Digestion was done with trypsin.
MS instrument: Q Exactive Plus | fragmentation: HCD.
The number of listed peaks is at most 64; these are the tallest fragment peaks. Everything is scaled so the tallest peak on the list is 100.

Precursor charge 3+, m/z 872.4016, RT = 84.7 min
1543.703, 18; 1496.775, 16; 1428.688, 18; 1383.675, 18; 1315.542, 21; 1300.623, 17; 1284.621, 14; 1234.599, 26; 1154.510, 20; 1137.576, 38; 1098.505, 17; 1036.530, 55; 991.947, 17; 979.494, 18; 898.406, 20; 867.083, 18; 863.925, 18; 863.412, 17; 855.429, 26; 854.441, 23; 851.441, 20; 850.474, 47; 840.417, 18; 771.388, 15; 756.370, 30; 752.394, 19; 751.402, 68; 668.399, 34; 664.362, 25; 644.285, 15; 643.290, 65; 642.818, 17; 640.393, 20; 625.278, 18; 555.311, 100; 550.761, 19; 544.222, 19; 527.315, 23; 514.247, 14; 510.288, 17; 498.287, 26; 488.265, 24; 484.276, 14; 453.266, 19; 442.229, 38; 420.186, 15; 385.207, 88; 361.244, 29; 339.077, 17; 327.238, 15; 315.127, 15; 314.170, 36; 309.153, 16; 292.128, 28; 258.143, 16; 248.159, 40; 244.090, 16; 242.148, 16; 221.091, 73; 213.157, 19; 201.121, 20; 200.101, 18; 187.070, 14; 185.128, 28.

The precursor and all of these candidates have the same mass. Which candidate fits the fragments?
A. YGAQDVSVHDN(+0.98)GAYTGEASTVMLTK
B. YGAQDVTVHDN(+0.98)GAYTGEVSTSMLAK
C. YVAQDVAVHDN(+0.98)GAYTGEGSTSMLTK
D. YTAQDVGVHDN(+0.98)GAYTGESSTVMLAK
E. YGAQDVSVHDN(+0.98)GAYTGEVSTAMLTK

Choose E, YGAQDVSVHDN(+0.98)GAYTGEVSTAMLTK. b and y ions matched in the spectrum: 15 for A, 4 for B, 3 for C, 0 for D and 17 for E.

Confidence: 95%
Peak identities: 221.091 b2 | 751.402 y7 | 1036.530 y10 | 850.474 y8 | 248.159 y2 | 1137.576 y11 | 361.244 y3 | 292.128 b3 | 664.362 y6 | 1315.542 b13 | 898.406 y17²⁺ | 979.494 y9 | 1428.688 y14 | 1543.703 y15 | 1098.505 y21²⁺ | 1300.623 y12 | 244.090 internal N(+0.98)GA | 420.186 b4 | 315.127 internal AQD